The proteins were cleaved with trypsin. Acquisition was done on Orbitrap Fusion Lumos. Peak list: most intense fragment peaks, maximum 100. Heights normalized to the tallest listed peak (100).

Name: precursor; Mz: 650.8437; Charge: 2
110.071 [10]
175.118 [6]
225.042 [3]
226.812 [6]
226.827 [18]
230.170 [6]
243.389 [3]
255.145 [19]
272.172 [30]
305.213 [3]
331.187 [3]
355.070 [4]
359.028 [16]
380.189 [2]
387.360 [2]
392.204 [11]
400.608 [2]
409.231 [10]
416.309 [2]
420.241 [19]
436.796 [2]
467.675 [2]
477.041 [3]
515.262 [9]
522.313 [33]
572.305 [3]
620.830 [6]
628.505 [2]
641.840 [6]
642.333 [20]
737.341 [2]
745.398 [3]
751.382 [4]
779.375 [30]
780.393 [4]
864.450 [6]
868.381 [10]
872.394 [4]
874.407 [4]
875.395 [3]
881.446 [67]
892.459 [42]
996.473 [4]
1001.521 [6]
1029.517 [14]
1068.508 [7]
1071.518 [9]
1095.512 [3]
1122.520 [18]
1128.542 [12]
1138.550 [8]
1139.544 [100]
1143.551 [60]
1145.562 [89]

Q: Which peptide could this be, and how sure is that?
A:
  [TMTpro]-DTEELHPR - 99%

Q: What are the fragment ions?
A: 881.446 y7, 892.459 b5, 522.313 y4, 272.172 y2, 779.375 b4, 642.333 parent-NH3^2, 420.241 b1, 255.145 y2-NH3, 1029.517 b6, 392.204 y3-NH3, 409.231 y3, 110.071 immonium H, 515.262 b6^2, 641.840 parent-H2O^2, 1001.521 a6, 175.118 y1, 751.382 a4, 780.393 y6, 305.213 intact tag

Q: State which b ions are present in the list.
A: b1, b4, b5 and b6.

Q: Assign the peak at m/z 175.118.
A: Identity of m/z 175.118: y1 - the last residue (R), charge 1+.

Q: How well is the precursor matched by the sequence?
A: A theoretical m/z of 650.8445 puts the error at -1.2 ppm.

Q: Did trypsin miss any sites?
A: None present.